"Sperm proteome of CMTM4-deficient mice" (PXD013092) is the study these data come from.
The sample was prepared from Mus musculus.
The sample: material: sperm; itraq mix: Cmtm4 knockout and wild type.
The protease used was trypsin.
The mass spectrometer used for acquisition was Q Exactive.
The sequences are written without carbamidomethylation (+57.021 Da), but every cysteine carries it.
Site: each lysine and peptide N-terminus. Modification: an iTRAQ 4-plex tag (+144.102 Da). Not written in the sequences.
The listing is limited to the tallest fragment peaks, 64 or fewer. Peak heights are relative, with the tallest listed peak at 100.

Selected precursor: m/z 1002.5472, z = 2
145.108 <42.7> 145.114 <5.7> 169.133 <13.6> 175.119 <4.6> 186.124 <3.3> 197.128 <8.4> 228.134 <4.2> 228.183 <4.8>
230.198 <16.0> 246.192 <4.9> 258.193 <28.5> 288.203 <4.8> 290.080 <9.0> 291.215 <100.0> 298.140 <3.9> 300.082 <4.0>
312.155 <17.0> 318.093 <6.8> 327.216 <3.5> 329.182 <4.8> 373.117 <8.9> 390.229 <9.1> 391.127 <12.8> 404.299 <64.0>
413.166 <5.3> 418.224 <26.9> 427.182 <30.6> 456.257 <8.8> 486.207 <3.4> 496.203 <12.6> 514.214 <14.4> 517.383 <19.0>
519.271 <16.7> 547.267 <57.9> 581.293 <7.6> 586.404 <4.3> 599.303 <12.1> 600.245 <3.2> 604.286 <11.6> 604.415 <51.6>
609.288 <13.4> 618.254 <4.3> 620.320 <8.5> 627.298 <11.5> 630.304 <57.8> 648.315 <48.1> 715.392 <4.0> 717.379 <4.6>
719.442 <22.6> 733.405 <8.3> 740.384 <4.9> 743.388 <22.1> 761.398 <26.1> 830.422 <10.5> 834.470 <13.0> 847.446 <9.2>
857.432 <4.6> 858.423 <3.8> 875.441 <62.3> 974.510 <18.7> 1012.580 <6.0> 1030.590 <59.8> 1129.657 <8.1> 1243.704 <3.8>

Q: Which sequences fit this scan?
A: ICETLNVPVDDSLIK (very strong, 99%)

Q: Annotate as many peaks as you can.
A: cleaved tag 145.108, int(VP-CO) 169.133, int(VP) 197.128, int(LN) 228.134, a1+ 230.198, b1+ 258.193, int(CE) 290.080, y1+ 291.215, int(DDS-H2O) 300.082, int(PVD) 312.155, int(DDS) 318.093, int(TLN) 329.182, int(CET-H2O) 373.117, a2+ 390.229, int(CET) 391.127, y2+ 404.299, b2+ 418.224, int(PVDD) 427.182, int(PVDDS) 514.214, y3+ 517.383, a3+ 519.271, b3+ 547.267, y4-H2O+ 586.404, y4+ 604.415, a4+ 620.320, int(PVDDSL) 627.298, b4-H2O+ 630.304, b4+ 648.315, y5+ 719.442, a5+ 733.405, b5-H2O+ 743.388, b5+ 761.398, y6+ 834.470, a6+ 847.446, b6-H2O+ 857.432, b6-NH3+ 858.423, b6+ 875.441, b7+ 974.510, y8-H2O+ 1012.580, y8+ 1030.590, y9+ 1129.657, y10+ 1243.704